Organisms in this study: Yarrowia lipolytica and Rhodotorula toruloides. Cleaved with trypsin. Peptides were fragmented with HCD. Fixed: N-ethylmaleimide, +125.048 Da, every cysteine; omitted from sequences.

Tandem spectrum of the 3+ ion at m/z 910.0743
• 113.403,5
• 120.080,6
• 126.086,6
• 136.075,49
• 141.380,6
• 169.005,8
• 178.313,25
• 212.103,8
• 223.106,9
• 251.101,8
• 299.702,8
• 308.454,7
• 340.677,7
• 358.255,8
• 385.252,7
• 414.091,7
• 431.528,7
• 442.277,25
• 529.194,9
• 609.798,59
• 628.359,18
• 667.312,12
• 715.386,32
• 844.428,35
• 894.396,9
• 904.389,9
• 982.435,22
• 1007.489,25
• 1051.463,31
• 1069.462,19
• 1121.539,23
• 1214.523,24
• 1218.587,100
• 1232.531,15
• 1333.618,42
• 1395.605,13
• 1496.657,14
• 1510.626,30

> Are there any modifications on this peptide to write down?
None.

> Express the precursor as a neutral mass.
Subtract 1.00728 from the m/z and multiply the result by 3: 2727.201 Da.

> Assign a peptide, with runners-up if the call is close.
TYHTFNFASYYDPNYESWGPLR (very strong, 99%)

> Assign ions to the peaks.
120.08 -> F immonium; 136.08 -> Y immonium; 212.10 -> int(PN); 223.11 -> int(SY-CO); 251.10 -> int(SY); 385.25 -> y3; 442.28 -> y4; 529.19 -> int(SYYD); 609.80 -> y10^2+; 628.36 -> y5; 667.31 -> y11^2+; 715.39 -> y6; 844.43 -> y7; 904.39 -> precursor-NH3^3+; 982.44 -> b8; 1007.49 -> y8; 1051.46 -> b9-H2O; 1069.46 -> b9; 1121.54 -> y9; 1214.52 -> b10-H2O; 1218.59 -> y10; 1232.53 -> b10; 1333.62 -> y11; 1395.61 -> b11; 1496.66 -> y12; 1510.63 -> b12

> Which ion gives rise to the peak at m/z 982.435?
m/z: 982.435 | Ion: b8 | Description: the first 8 residues (TYHTFNFA), charge 1+

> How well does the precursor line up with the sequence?
Referenced to the computed m/z of 910.0749, the error is -0.7 ppm.